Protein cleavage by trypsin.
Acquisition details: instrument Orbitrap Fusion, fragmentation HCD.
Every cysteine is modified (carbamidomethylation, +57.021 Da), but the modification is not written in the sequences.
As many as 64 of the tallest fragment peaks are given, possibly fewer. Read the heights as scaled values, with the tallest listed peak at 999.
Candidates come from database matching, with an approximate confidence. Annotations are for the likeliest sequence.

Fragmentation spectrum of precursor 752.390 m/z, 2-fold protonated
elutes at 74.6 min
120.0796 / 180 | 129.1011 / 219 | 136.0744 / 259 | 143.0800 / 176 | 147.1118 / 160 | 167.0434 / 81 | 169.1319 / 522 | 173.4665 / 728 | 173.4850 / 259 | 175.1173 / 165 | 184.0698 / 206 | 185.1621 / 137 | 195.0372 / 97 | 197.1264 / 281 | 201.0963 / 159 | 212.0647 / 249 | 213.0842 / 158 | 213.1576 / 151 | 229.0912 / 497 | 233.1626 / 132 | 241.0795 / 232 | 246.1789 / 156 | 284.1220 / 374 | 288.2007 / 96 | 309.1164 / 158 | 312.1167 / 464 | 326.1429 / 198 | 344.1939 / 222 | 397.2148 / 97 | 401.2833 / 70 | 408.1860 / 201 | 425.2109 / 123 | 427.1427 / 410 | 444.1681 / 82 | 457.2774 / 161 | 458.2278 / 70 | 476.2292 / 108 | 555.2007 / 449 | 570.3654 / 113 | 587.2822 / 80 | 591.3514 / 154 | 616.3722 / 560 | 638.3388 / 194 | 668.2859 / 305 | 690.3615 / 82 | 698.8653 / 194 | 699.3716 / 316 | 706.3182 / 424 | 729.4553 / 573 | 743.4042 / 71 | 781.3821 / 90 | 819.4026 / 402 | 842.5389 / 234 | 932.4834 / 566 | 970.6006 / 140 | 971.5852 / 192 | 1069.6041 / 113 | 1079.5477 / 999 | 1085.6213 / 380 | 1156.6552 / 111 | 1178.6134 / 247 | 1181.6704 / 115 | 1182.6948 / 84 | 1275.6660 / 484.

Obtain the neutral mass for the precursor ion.
1502.765 Da, which is the difference m/z − 1.00728 multiplied by 2.

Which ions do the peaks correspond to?
y1 +K (147.1118), y2 +V (246.1789), y4 +DD (476.2292), y6 +TE (706.3182), y7 +I (819.4026), y8 +L (932.4834), y9 +F (1079.5477), y10 +V (1178.6134), y11 +P (1275.6660), y11++ (638.3388), b2 +NN (229.0912), b3 +P (326.1429), b4 +V (425.2109), y1-H2O (129.1011), b2-NH3 (212.0647), b3-NH3 (309.1164), b4-NH3 (408.1860), a2 (201.0963), a4 (397.2148), PVF internal (344.1939), PVFL internal (457.2774), F immonium (120.0796)

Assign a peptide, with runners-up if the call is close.
NNPVFLITEDDVK
Reliability: 0.99
Also possible: -